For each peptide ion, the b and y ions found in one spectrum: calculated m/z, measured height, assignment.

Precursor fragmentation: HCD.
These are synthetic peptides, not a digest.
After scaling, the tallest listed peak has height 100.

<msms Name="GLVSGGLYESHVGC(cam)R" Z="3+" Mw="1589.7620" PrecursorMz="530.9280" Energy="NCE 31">
<MZ>1321.60 1234.56 1120.52 1007.44 844.37 715.33 710.84 661.30 628.30 617.79 589.27 560.76 504.22 491.24 422.69 414.23 392.17 358.17 357.21 335.15 314.65 270.18 246.12 175.12 171.11</MZ>
<RelativeIntensity>1.5 4.8 2.4 48.3 53.0 61.0 14.4 83.2 13.5 31.6 11.6 6.6 32.3 17.1 0.6 0.5 45.4 5.7 45.1 2.8 1.8 29.0 0.9 33.0 100.0</RelativeIntensity>
<label>"y12" "y11" "y9" "y8" "y7" "y6" "y13(2+)" "y12(2+)" "y5" "y11(2+)" "y10(2+)" "y9(2+)" "y8(2+)" "y4" "y7(2+)" "b5" "y3" "y6(2+)" "b4" "y2" "y5(2+)" "b3" "y4(2+)" "y1" "b2"</label>
</msms>

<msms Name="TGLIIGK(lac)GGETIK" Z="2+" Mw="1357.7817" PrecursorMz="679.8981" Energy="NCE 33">
<MZ>1257.74 1200.72 1087.64 974.55 861.47 804.45 604.33 547.31 498.33 490.29 487.78 431.24 402.73 385.24 361.24 272.16 260.20 159.08 147.11</MZ>
<RelativeIntensity>1.1 1.0 22.7 79.9 100.0 13.0 28.1 4.7 3.9 2.1 2.2 1.3 0.8 29.0 7.1 85.8 2.7 12.6 7.9</RelativeIntensity>
<label>"y12" "y11" "y10" "y9" "y8" "y7" "y6" "y5" "b5" "y4" "y9(2+)" "y8(2+)" "y7(2+)" "b4" "y3" "b3" "y2" "b2" "y1"</label>
</msms>

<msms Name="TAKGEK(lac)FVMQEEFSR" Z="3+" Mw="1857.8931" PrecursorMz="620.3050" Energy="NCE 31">
<MZ>1172.54 1064.54 1025.47 933.50 926.40 879.43 834.44 799.38 795.36 687.37 667.30 538.26 532.78 487.25 467.26 463.71 417.72 409.22 398.19 358.21 344.19 301.19 262.15 244.13 175.12 173.09 151.10</MZ>
<RelativeIntensity>3.1 5.6 10.2 17.3 100.0 4.9 38.0 0.7 46.7 30.7 47.2 30.2 3.4 15.0 5.5 5.1 10.4 26.4 4.1 1.7 25.7 4.4 12.9 2.9 32.5 21.4 0.4</RelativeIntensity>
<label>"y9" "b9" "y8" "b8" "y7" "y14(2+)" "b7" "b13(2+)" "y6" "b6" "y5" "y4" "b9(2+)" "b5" "b8(2+)" "y7(2+)" "b7(2+)" "y3" "y6(2+)" "b4" "b6(2+)" "b3" "y2" "b5(2+)" "y1" "b2" "b3(2+)"</label>
</msms>

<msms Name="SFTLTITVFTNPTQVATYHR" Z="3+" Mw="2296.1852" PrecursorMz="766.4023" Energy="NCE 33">
<MZ>1533.78 1434.71 1287.64 1186.60 1072.55 975.50 874.46 874.45 817.92 767.39 746.39 717.86 647.33 593.80 576.29 550.29 536.78 475.24 449.24 336.16 312.18 235.11 175.12</MZ>
<RelativeIntensity>10.1 27.3 41.2 34.6 100.0 17.3 24.1 24.1 5.1 12.7 30.9 5.4 41.1 6.7 15.0 6.6 20.3 11.4 7.5 28.3 8.2 33.0 28.1</RelativeIntensity>
<label>"y13" "y12" "y11" "y10" "y9" "y8" "y15(2+)" "y7" "y14(2+)" "y13(2+)" "y6" "y12(2+)" "y5" "y10(2+)" "y4" "b5" "y9(2+)" "y3" "b4" "b3" "y2" "b2" "y1"</label>
</msms>

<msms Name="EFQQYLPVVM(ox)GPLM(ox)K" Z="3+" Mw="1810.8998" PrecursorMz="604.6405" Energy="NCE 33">
<MZ>1003.53 809.38 807.41 708.34 696.30 561.31 533.24 504.29 502.27 294.15 277.12 147.11</MZ>
<RelativeIntensity>73.3 45.2 66.0 77.7 82.8 100.0 50.8 39.0 65.8 59.4 82.3 56.1</RelativeIntensity>
<label>"y9" "b6" "y7" "y6" "b5" "y5" "b4" "y4" "y9(2+)" "y2" "b2" "y1"</label>
</msms>

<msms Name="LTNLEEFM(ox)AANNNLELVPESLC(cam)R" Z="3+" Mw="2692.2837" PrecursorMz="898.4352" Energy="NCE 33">
<MZ>1478.66 1136.53 1065.49 994.46 847.42 700.35 571.31 442.27 329.18 215.14 175.12</MZ>
<RelativeIntensity>9.5 31.9 24.2 25.5 31.7 32.8 37.5 44.1 100.0 59.7 85.2</RelativeIntensity>
<label>"b13" "b10" "b9" "b8" "b7" "b6" "b5" "b4" "b3" "b2" "y1"</label>
</msms>

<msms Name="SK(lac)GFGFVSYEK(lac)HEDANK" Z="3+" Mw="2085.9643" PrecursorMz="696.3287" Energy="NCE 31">
<MZ>1595.73 1391.64 1292.58 1205.54 1174.54 1042.48 1000.47 913.44 900.42 871.90 798.37 795.40 769.86 756.36 713.32 696.34 696.33 646.79 603.28 576.26 549.27 523.25 457.22 447.22 398.21 345.18 332.19 288.16 261.16 224.11 173.09 147.11 131.08</MZ>
<RelativeIntensity>0.6 6.1 15.8 5.8 0.1 6.1 0.7 2.8 13.1 2.9 10.2 2.1 2.0 0.3 7.9 100.0 100.0 11.1 3.9 4.2 0.3 0.2 1.3 3.8 2.0 17.2 8.1 25.1 7.5 1.2 1.3 12.0 1.4</RelativeIntensity>
<label>"y13" "y11" "y10" "y9" "b10" "y8" "y16(2+)" "y7" "y15(2+)" "y14(2+)" "y13(2+)" "b7" "y12(2+)" "b12(2+)" "y6" "b6" "y11(2+)" "y10(2+)" "y9(2+)" "y5" "b5" "b9(2+)" "y7(2+)" "y4" "b7(2+)" "b3" "y3" "b2" "y2" "y4(2+)" "b3(2+)" "y1" "y2(2+)"</label>
</msms>

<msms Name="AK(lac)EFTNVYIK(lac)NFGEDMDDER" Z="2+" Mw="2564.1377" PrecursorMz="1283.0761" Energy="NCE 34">
<MZ>1916.83 1802.79 1703.72 1540.66 1427.57 1227.46 1113.42 1025.49 966.35 909.33 862.43 780.28 763.36 665.26 649.32 548.27 534.22 419.19 401.20 304.16 272.16 175.12</MZ>
<RelativeIntensity>8.8 12.2 63.7 41.3 65.9 55.1 38.6 5.7 39.9 6.9 18.2 24.5 5.9 47.9 5.8 9.5 8.1 35.7 60.7 100.0 60.8 21.3</RelativeIntensity>
<label>"y15" "y14" "y13" "y12" "y11" "y10" "y9" "b8" "y8" "y7" "b7" "y6" "b6" "y5" "b5" "b4" "y4" "y3" "b3" "y2" "b2" "y1"</label>
</msms>

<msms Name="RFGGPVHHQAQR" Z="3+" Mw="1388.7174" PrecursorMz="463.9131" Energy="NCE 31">
<MZ>875.46 776.39 751.40 639.33 617.32 614.34 608.31 544.28 543.78 515.27 515.27 508.76 502.27 486.76 444.73 418.22 388.70 376.20 374.21 361.20 320.17 304.18 175.12</MZ>
<RelativeIntensity>1.9 11.5 15.9 31.2 3.1 33.6 1.9 3.1 1.0 1.6 1.6 1.7 20.2 0.9 1.5 9.2 28.5 2.3 22.8 100.0 33.0 6.1 15.5</RelativeIntensity>
<label>"y7" "y6" "b7" "y5" "y11(2+)" "b6" "b11(2+)" "b10(2+)" "y10(2+)" "b5" "y9(2+)" "b9(2+)" "y4" "y8(2+)" "b8(2+)" "b4" "y6(2+)" "b7(2+)" "y3" "b3" "y5(2+)" "b2" "y1"</label>
</msms>